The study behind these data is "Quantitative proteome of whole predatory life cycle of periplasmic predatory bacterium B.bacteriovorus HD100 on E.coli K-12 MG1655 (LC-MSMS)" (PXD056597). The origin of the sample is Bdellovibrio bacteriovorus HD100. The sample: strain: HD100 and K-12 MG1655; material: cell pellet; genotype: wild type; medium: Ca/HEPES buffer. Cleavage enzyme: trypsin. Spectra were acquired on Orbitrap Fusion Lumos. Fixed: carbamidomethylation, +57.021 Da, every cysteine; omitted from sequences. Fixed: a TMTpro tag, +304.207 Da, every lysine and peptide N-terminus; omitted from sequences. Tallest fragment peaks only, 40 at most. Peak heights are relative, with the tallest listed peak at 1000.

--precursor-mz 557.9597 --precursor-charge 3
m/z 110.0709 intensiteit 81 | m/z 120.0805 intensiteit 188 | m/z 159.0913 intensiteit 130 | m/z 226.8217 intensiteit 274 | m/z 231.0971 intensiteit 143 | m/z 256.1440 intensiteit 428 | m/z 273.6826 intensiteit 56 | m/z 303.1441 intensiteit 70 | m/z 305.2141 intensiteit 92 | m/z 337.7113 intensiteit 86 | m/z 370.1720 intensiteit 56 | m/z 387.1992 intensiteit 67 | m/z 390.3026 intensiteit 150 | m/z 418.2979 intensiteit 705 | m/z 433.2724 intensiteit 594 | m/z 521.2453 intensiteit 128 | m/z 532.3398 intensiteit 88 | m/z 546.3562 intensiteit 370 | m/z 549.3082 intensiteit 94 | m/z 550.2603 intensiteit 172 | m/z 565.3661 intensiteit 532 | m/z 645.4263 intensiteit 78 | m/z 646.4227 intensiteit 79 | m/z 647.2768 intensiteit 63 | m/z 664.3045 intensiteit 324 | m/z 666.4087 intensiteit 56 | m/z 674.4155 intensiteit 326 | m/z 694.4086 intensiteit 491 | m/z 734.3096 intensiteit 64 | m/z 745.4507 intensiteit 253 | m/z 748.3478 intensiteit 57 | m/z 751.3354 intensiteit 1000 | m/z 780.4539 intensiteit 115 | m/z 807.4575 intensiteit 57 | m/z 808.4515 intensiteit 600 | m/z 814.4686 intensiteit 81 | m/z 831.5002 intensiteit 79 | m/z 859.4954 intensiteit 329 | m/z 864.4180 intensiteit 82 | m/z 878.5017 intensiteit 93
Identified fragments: {"y2": 231.0971, "y3": 387.1992, "y4": 550.2603, "y5": 664.3045, "y6": 751.3354, "y7": 864.4180, "b1": 418.2979, "b2": 565.3661, "b3": 694.4086, "b4": 808.4515, "y3-NH3": 370.1720, "y5-NH3": 647.2768, "y6-NH3": 734.3096, "a1": 390.3026, "a3": 666.4087, "a4": 780.4539, "int SNYR": 521.2453, "immonium F": 120.0805, "tag ion": 305.2141}
Possible sequences:
1. LFENISNYRPD (99%)
Mods: only the fixed ones | Calculated mass: 1670.8589 Da | Error: -1.0 ppm | Share of listed intensity explained: 58% | Bond coverage: 9 of 10 | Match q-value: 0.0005 | Organism: Bdellovibrio bacteriovorus | Measured neutral mass: 1670.857 Da | Residues the ladder does not order: P10-D11